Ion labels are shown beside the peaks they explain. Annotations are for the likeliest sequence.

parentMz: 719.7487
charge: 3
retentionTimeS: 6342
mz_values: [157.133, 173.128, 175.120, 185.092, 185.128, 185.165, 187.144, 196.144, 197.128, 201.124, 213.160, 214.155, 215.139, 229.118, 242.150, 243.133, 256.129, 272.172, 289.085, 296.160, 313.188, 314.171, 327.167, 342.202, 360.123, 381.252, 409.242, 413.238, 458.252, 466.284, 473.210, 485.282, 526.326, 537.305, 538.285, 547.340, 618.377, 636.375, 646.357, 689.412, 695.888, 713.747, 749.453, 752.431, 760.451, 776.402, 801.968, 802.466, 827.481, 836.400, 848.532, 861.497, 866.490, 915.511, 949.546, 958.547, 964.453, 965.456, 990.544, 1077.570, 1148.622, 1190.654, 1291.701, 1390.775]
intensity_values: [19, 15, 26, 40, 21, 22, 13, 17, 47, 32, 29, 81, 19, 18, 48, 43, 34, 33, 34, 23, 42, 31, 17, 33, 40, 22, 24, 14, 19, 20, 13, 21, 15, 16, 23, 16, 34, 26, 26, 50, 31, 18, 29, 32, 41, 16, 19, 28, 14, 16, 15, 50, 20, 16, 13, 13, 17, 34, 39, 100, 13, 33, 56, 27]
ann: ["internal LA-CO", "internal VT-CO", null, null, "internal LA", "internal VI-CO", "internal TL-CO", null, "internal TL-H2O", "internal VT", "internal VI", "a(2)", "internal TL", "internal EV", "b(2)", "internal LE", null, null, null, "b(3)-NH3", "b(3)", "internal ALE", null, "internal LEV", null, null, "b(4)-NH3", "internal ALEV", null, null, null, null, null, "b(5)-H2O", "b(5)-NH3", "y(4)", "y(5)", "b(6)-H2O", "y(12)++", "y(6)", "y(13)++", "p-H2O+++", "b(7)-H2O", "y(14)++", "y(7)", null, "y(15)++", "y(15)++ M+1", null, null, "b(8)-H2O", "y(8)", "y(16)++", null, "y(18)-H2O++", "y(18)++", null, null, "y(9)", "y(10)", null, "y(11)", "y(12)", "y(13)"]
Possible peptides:
1. QLALEVIVTLSETAAAMLRK | 0.99
Modifications: none
Precursor mass error: +0.2 ppm
Share of listed intensity explained: 74%
From protein: Importin-5 (IPO5, O00410)
Residues: 277-296

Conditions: The sample under study is from Homo sapiens. Conditions of this sample: strain: HEK293; material: cell lysate; extract: GFP-Trap affinity pull-down. Cleavage enzyme: trypsin. Fragmentation: HCD; instrument: Q Exactive HF-X.